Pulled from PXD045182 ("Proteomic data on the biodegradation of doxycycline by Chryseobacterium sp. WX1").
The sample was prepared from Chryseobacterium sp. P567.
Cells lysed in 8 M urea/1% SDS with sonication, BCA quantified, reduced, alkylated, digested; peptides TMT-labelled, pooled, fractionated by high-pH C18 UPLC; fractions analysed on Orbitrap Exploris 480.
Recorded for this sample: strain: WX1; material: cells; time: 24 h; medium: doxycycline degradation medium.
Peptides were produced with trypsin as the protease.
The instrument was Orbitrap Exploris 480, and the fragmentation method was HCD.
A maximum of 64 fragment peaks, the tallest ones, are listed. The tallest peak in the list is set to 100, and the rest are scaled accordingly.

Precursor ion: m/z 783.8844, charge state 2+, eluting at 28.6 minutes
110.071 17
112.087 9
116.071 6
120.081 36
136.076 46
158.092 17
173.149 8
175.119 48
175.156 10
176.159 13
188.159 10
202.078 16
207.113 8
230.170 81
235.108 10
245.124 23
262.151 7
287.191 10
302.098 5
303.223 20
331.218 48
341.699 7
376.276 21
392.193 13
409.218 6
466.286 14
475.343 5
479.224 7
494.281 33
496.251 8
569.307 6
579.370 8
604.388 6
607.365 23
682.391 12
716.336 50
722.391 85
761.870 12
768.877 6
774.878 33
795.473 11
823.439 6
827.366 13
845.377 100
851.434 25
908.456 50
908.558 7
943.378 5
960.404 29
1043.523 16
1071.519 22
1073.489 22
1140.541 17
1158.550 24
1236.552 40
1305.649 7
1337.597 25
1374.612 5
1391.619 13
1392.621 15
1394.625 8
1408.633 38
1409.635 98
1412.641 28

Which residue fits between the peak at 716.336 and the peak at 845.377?
Taking the difference yields 129.041, in agreement with glutamate (E), residue mass 129.043.

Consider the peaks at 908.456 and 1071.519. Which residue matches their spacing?
Measured gap 163.063 versus residue mass 163.063: a match to tyrosine (Y).

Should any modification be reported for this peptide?
Yes: a TMT 6/10/11-plex tag on the N-terminus.

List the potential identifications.
(tmt)-TYIDEGYSFSR
Reliability: 99%
Alternative assignments: n/a

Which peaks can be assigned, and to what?
| m/z | ion |
|---|---|
| 112.087 | immonium R-NH3 |
| 120.081 | immonium F |
| 136.076 | immonium Y |
| 158.092 | y1-NH3 |
| 175.119 | y1 |
| 207.113 | SF-CO internal |
| 230.170 | intact tag |
| 235.108 | SF internal |
| 245.124 | y2-NH3 |
| 262.151 | y2 |
| 302.098 | DEG internal |
| 303.223 | a1 |
| 331.218 | b1 |
| 392.193 | y3-NH3 |
| 409.218 | y3 |
| 466.286 | a2 |
| 479.224 | y4-NH3 |
| 494.281 | b2 |
| 496.251 | y4 |
| 579.370 | a3 |
| 607.365 | b3 |
| 716.336 | y6 |
| 722.391 | b4 |
| 774.878 | prec-H2O++ |
| 823.439 | a5 |
| 827.366 | y7-H2O |
| 845.377 | y7 |
| 851.434 | b5 |
| 908.456 | b6 |
| 943.378 | y8-NH3 |
| 960.404 | y8 |
| 1043.523 | a7 |
| 1071.519 | b7 |
| 1073.489 | y9 |
| 1140.541 | b8-H2O |
| 1158.550 | b8 |
| 1236.552 | y10 |

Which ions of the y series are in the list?
y1, y2, y3, y4, y6, y7, y8, y9 and y10.

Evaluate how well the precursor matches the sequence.
The calculated value is m/z 783.8855, and the resulting error is -1.4 ppm.